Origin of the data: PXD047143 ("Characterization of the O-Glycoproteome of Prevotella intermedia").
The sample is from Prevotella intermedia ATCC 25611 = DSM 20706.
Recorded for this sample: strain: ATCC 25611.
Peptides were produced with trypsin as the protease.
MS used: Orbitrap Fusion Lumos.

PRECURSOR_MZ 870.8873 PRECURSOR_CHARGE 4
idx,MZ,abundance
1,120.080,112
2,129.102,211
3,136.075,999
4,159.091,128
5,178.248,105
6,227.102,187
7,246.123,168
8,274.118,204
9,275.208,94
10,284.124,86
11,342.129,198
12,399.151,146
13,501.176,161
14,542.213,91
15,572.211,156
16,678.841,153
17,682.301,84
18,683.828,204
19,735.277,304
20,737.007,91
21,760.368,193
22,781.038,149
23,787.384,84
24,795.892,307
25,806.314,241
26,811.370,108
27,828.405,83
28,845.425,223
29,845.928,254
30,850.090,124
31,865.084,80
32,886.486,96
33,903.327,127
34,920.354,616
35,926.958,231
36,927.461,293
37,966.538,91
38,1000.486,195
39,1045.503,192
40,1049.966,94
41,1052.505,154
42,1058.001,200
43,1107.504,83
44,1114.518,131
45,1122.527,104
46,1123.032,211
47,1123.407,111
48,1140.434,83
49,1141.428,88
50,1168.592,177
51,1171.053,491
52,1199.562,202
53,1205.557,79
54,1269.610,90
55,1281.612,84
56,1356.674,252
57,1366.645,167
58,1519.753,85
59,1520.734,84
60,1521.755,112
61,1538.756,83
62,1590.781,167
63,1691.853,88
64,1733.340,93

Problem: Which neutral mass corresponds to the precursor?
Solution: Using (m/z − 1.00728) × 4, the mass is 3479.520 Da.

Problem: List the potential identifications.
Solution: APQC(cam)DYANYGPEDFYVAYSTSDKNTNSFKK
Certainty: very likely

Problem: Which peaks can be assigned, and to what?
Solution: 120.08 imm(F), 129.10 y1-H2O, 136.08 imm(Y), 227.10 PE internal, 275.21 y2, 284.12 GPE internal, 342.13 PED internal, 399.15 GPED internal, 501.18 PQC(cam)D internal, 572.21 b5, 678.84 y12++, 735.28 b6, 760.37 y13++, 781.04 y20+++, 787.38 y14-NH3++, 795.89 y14++, 806.31 b7, 845.43 y15++, 845.93 y15++ iso1, 903.33 b8-NH3, 920.35 b8, 926.96 y16++, 927.46 y16++ iso1, 966.54 y8, 1000.49 y17++, 1058.00 y18++, 1122.53 y19++, 1123.03 y19++ iso1, 1123.41 b10-NH3, 1140.43 b10, 1141.43 b10 iso1, 1168.59 y10, 1171.05 y20++, 1199.56 y21++, 1356.67 y12, 1590.78 y14

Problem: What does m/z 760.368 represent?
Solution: The ion y13++ accounts for m/z 760.368: the last 13 residues (YSTSDKNTNSFKK), charge 2+.

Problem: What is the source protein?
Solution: Adhesin (CUB97_09150, A0A2M8MB51), residues 811 to 840; it is shared, with other genes numbering 13.

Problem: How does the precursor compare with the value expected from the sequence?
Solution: Error -1.5 ppm vs. calculated m/z 870.8886.

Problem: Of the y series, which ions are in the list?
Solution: y2, y8, y10, y12, y13, y14, y15, y16, y17, y18, y19, y20 and y21.